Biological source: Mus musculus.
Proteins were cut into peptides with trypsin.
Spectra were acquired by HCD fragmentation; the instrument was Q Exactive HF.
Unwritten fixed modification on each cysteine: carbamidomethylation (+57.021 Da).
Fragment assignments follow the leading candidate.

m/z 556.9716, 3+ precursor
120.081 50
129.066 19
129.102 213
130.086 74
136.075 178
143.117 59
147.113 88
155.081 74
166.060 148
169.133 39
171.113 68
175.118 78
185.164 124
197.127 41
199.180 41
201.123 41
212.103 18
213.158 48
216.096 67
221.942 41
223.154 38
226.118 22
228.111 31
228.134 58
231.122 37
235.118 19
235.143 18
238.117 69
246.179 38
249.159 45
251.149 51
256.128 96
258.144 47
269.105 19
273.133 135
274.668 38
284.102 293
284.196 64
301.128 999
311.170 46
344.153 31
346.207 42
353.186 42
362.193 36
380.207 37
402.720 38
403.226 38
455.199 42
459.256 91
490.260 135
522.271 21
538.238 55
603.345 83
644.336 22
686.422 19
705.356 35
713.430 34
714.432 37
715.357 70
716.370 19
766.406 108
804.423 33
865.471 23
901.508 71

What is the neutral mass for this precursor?
Take the m/z, subtract 1.00728, multiply what remains by 3, and you get 1667.893 Da.

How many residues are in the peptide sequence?
It contains 15 residues.

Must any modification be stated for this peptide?
Negative.

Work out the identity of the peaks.
  147.11 y1
  346.21 y3
  403.23 y4
  490.26 y5
  603.35 y6
  766.41 y7
  865.47 y8
  380.21 b3
  705.36 b6
  353.19 b6++
  804.42 b7
  402.72 b7++
  129.10 y1-H2O
  130.09 y1-NH3
  258.14 y2-NH3
  226.12 b2-NH3
  362.19 b3-H2O
  216.10 int. SGA
  344.15 int. SGAQ
  136.08 immonium Y

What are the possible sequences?
NKHPVEVVYLSGAQK
ID confidence: 0.99

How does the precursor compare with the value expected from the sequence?
Against the calculated m/z of 556.9738, the error is -3.9 ppm.